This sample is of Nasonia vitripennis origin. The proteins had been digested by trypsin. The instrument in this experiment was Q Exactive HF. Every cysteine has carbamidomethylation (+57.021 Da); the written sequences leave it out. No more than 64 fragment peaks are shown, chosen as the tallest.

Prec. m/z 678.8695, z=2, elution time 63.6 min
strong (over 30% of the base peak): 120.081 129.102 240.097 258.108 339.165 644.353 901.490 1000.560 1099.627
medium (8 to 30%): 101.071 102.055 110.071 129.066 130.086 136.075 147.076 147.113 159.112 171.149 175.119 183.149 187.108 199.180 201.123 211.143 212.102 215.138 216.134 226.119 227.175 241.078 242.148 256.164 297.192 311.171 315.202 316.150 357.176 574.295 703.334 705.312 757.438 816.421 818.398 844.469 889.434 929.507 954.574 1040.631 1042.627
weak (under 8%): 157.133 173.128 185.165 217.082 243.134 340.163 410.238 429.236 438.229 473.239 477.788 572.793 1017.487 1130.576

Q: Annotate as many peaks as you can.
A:
y1 175.119
y5 644.353
y6 757.438
y7 844.469
y8 901.490
y9 1000.560
y10 1099.627
b2 258.108
b3 357.176
b2-H2O 240.097
b2-NH3 241.078
b3-H2O 339.165
a1 102.055
internal SL-CO 173.128
internal LP-CO 183.149
internal SL 201.123
internal LP 211.143
internal PQ 226.119
internal VVG 256.164
imm Q 101.071

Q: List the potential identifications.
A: EQVVGSLPQMIR
Conf.: confident, 99%
Likely interfering peptide: LLLQALGENTER, 2+, precursor 678.88. Ions: b2 227.175, y6 705.312, y7 818.398, y8 889.434, y9 1017.487, y10 1130.576